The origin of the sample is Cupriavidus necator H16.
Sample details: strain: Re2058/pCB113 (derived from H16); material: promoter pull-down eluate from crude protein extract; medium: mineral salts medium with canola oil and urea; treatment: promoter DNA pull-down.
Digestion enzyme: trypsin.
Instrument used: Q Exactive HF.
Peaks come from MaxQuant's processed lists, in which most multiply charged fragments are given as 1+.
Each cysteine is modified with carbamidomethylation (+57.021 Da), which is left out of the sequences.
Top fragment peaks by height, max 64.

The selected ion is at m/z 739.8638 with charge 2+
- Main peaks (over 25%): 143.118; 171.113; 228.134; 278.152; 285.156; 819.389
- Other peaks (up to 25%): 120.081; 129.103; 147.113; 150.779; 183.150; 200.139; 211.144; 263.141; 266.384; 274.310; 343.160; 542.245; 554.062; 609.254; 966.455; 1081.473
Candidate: GLNLDFPLSEDMK
Match confidence: 99%
Modified residues: none; Elemental formula: C65H103N15O22S; Calculated mass: 1477.7123 Da; Precursor error: +0.5 ppm; Share of listed intensity explained: 91%; Bond coverage: 8 of 12; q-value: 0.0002; Protein: ABC-type transporter, periplasmic component: PAAT family (H16_A0472, Q0KEE9); Position in protein: 275-287; Observed mass: 1477.713 Da; Stretches of unproven order: G1-L2, P7-L8, S9-D11
Ion assignments: y1 147.113; y2 278.152; y5 609.254; y7 819.389; y8 966.455; y9 1081.473; b2 171.113; b3 285.156; y1-H2O 129.103; a2 143.118; internal-PL-CO 183.150; internal-LN-CO 200.139; internal-PL 211.144; internal-LN 228.134; internal-NLD 343.160; internal-PLSED 542.245; immonium F 120.081